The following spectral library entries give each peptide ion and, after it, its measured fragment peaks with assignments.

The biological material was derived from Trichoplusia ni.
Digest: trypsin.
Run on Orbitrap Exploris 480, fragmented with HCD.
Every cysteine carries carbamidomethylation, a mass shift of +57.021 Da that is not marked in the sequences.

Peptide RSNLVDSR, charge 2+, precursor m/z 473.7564
129.103	3	?
130.062	2	?
145.098	3	?
157.110	3	y1-H2O
158.094	5	y1-NH3
175.120	9	y1
199.120	2	?
227.115	2	b2-NH3
239.803	1	?
244.142	2	b2
245.126	8	y2-NH3
246.158	3	?
262.153	100	y2
300.523	1	?
341.159	2	b3-NH3
358.187	2	b3
377.180	1	y3
426.250	1	?
443.275	2	a4
454.245	2	b4-NH3
456.239	2	?
464.755	4	p-H2O^2
465.247	13	p-NH3^2
471.271	5	b4
542.346	3	a5
553.312	3	b5-NH3
570.338	5	b5
587.366	2	?
589.337	2	y5
596.356	3	?
613.383	9	?
667.356	2	b6-H2O
668.340	14	b6-NH3
685.367	69	b6
703.380	2	y6
772.399	3	b7
773.389	1	y7-NH3
775.399	2	?
790.409	8	y7
887.460	3	?
Reliability: firm, 99%

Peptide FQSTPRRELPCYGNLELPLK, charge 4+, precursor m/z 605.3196
120.082	100	imm(F)
129.103	15	y1-H2O
130.087	11	y1-NH3
136.077	36	imm(Y)
147.114	22	y1
165.103	20	?
183.150	13	int LP-CO
211.145	13	int LP
260.199	9	y2
276.136	8	b2
357.252	51	y3
449.237	7	?
470.337	23	y4
535.286	11	?
599.382	17	y5
641.344	10	?
659.328	6	?
672.851	14	?
686.848	35	b11^2
709.378	7	?
712.463	9	y6
715.052	9	y18^3
715.389	17	y18^3 isotope
716.351	7	?
754.385	6	?
757.741	8	y19^3
768.380	6	b12^2
796.891	19	b13^2
826.513	6	y7
837.408	12	?
839.916	13	?
853.913	36	b14^2
893.432	6	?
894.454	8	?
896.461	10	?
901.443	7	b15-H2O^2
901.942	9	b15-NH3^2
957.981	6	?
966.464	8	b16-NH3^2
974.977	9	b16^2
Reliability: firm, 99%

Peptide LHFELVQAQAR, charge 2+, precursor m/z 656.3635
120.082	7	imm(F)
136.077	20	?
166.062	24	?
175.120	5	y1
178.135	5	?
193.098	3	?
207.114	4	?
221.093	7	?
223.157	18	a2
234.125	19	?
251.152	63	b2
257.141	5	int HF-CO
285.136	8	int HF
290.115	3	?
308.126	3	?
396.169	2	int HFE-H2O
398.221	15	b3
414.179	3	int HFE
435.205	4	?
445.254	4	y4
527.265	7	b4
550.232	2	?
573.314	11	y5
599.824	23	y10^2
638.847	4	?
640.350	3	b5
672.383	17	y6
710.263	5	?
711.249	5	?
785.468	19	y7
857.333	8	?
858.321	8	?
914.511	38	y8
1004.403	2	?
1005.392	3	?
1044.557	2	y9-NH3
1061.580	100	y9
1092.426	3	?
1148.457	3	?
1149.447	5	?
Reliability: firm, 99%